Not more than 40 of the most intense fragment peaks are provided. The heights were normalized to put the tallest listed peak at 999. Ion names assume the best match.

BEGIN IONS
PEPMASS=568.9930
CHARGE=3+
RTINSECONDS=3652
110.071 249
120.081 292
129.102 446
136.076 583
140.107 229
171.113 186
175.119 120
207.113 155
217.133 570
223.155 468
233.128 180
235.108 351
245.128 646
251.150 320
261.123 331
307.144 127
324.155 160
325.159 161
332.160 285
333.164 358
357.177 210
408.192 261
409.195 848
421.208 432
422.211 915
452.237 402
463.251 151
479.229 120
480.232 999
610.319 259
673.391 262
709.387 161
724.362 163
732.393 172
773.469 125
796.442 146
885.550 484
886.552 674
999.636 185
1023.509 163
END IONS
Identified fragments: 110.07 [imm(H)], 129.10 [y1-H2O], 673.39 [y6], 732.39 [y14++], 796.44 [y15++]
Sequence: IKGEHPGLSIGDVAK[+56.0262]K (very weak, 30%) or something unlisted (moderate, 70%)
Observed mass: 1703.957 Da

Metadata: The study covers Escherichia coli and Homo sapiens. The sample: strain: A549; material: cells; treatment: 4% formaldehyde fixation; dose: 1 mM labeling reagent; time: 30 min labeling; medium: Ham's F-12K with 10% FBS. Protease: trypsin. Spectra were acquired by HCD fragmentation; the instrument was Orbitrap Eclipse.